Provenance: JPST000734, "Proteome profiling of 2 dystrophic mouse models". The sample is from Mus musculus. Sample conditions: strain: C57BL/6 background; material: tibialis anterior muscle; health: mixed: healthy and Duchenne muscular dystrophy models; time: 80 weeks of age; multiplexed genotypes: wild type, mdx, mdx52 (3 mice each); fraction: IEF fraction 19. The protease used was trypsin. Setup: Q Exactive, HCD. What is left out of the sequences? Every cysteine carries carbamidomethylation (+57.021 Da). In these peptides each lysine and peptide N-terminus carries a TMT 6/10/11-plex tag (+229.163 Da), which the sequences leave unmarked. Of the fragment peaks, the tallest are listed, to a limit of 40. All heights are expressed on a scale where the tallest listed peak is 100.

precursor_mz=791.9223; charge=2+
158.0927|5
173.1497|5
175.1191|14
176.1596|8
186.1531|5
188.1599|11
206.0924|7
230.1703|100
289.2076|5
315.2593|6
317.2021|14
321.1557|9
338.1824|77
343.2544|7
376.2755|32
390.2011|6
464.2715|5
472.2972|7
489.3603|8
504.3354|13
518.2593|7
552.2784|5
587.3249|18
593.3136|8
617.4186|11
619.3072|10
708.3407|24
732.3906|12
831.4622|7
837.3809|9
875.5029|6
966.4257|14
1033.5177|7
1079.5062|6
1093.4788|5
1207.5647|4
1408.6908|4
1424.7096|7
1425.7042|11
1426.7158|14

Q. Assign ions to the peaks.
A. 230.1703 = whole tag | 376.2755 = y1 | 708.3407 = b4 | 317.2021 = b1 | 966.4257 = b6 | 504.3354 = y2 | 617.4186 = y3 | 837.3809 = b5 | 593.3136 = b3 | 875.5029 = y5 | 1079.5062 = b7 | 289.2076 = a1 | 464.2715 = b2 | 1207.5647 = b8

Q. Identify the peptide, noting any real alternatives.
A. SFEDEEIQK (confidence 0.99)

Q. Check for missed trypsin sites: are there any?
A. There are none.

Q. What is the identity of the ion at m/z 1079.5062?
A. Ion: b7. m/z: 1079.5062. Corresponds to the first 7 residues (SFEDEEI), charge 1+.

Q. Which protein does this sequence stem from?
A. A-kinase anchor protein 8 (Akap8, Q9DBR0), residues 396 to 404.

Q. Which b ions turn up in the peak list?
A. b1, b2, b3, b4, b5, b6, b7 and b8.